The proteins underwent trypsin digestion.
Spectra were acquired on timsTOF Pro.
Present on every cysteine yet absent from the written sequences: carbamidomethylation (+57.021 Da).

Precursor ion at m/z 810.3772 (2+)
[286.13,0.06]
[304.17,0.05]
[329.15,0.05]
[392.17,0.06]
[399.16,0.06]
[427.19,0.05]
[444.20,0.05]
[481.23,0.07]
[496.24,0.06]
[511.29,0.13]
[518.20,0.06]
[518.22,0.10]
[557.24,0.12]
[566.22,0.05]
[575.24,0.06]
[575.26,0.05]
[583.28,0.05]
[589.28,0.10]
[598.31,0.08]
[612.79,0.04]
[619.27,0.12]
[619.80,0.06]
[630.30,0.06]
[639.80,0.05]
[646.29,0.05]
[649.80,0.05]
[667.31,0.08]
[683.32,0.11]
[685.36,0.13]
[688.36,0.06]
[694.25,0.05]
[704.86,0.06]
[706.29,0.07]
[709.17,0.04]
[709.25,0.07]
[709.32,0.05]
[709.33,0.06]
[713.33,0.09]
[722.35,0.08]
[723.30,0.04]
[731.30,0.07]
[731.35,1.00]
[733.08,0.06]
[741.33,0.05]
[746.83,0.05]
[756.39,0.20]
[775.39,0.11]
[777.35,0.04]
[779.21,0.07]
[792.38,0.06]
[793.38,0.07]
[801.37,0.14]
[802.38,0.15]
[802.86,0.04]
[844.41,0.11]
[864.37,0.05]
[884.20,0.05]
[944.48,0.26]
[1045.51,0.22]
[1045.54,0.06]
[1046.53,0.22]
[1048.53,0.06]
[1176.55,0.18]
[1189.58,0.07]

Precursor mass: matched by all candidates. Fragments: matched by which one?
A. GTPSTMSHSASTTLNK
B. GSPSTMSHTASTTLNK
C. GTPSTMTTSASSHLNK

Best fit: C

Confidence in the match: confident
Identified fragments: 444.20 [b5], 511.29 [y4], 557.24 [b6-H2O], 575.24 [b6], 619.27 [internal-PSTMTT], 630.30 [y12-H2O++], 685.36 [y6], 722.35 [y14-H2O++], 731.35 [y14++], 756.39 [y7], 777.35 [b8], 801.37 [parent-H2O++], 864.37 [b9], 944.48 [y9], 1045.54 [y10], 1176.55 [y11]